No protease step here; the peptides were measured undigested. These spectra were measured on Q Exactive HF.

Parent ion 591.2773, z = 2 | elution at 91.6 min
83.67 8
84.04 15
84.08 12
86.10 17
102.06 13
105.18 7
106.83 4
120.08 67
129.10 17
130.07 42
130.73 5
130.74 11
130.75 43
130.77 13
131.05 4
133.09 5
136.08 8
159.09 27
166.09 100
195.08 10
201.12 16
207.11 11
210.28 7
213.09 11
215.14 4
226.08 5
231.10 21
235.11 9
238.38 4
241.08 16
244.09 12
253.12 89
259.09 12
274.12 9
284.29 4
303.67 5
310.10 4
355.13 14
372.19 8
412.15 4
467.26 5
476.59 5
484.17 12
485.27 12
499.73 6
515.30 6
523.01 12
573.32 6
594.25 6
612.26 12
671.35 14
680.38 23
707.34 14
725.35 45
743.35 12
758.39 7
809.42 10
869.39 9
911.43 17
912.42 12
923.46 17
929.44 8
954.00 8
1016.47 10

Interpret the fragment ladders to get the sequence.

A neutral mass of 1180.540 Da follows from the precursor at m/z 591.2773 with charge 2+.

y-ion series, C-terminus onward, starting at 19.018 (water plus a proton):
y1 166.09: +147.07 = F
y2 253.12: +87.03 = S
y? 680.38: +427.26 = a gap, left open
y? 809.42: +129.04 = E
y? 923.46: +114.04 = N
Taking the last y ion from MH+ leaves 258.09 = tentatively E + E

b ions read from the N-terminal end; the starting point is a proton (1.007):
b2 259.09: +258.08 = tentatively E + E
b? 743.35: +484.26 = a gap, left open
b? 929.44: +186.09 = W
b? 1016.47: +87.03 = S
What remains between the final b ion and the whole peptide (MH+, less water)? 147.07 = F

Between the cleavages of b 743.35 and y 680.38, by the precursor mass: 241.18 = a gap that may be K + L/I (this step gives no order)

Partial sequence: <gap 258.08>NE<gap 241.18>WSF.

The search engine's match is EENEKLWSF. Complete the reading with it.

The gap of 258.08 is EE, calculated 258.085.
The gap of 241.18 is KL, calculated 241.179.
Its calculated mass is 1180.540 Da, and the precursor gives 1180.540.

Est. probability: 99%
Fragment ions:
166.09  y1
253.12  y2
120.08  Imm-F
725.35  b6-H2O
159.09  Imm-W
680.38  y5
231.10  a2
923.46  y7
911.43  b7-H2O
86.10  Imm-L/I
241.08  b2-H2O
84.04  Imm-E-H2O
355.13  b3-H2O
102.06  a1
485.27  int(NEKL)
743.35  b6
912.42  b7-NH3
84.08  Imm-K-NH3
612.26  b5-H2O
244.09  int(EN)
484.17  b4-H2O
259.09  b2
1016.47  b8
809.42  y6
274.12  int(WS)
235.11  y2-H2O
929.44  b7
372.19  b6++
499.73  b8-H2O++
515.30  int(KLWS)
226.08  int(EN-H2O)